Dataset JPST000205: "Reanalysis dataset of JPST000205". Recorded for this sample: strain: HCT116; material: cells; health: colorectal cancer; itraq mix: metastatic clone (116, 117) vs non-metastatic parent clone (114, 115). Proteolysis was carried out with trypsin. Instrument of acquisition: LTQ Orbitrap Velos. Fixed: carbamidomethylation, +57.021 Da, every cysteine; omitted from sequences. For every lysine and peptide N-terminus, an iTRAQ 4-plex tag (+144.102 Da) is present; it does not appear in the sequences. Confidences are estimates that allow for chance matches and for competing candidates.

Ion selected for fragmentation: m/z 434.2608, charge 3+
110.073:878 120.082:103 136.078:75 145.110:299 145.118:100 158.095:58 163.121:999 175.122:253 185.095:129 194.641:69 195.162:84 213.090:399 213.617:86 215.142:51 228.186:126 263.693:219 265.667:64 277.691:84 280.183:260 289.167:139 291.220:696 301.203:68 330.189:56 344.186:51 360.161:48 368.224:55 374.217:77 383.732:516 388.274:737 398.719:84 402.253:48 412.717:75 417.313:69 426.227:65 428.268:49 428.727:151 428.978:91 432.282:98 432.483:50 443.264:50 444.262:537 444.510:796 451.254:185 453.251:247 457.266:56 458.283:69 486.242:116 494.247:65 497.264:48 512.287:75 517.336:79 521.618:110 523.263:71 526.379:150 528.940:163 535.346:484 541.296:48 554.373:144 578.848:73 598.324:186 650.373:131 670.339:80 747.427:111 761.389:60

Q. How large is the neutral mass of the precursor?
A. 1299.761 Da, which is the difference m/z − 1.00728 multiplied by 3.

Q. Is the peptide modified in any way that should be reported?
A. No reportable modification.

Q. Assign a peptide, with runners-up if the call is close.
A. KHPDFPK
Match confidence: confident

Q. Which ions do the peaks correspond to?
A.
291.220 → y1+ +K
388.274 → y2+ +P
194.641 → y2++
535.346 → y3+ +F
650.373 → y4+ +D
747.427 → y5+ +P
374.217 → y5++
417.313 → b1+ +K
554.373 → b2+ +H
277.691 → b2++
383.732 → b4++ +PD
457.266 → b5++ +F
517.336 → y3-H2O+
526.379 → a2+
428.268 → prec-H2O+++
360.161 → internal PDF
110.073 → immonium H
120.082 → immonium F

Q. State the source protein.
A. Nucleolar transcription factor 1 (UBTF, P17480), residues 107 to 113.

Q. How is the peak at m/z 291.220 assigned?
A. The peak at m/z 291.220 is assigned to y1+, which represents the last residue (K), charge 1+.

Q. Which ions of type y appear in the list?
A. y1, y2, y3, y4 and y5.

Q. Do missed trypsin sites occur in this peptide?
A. No cut occurred after K1, so the count is 1.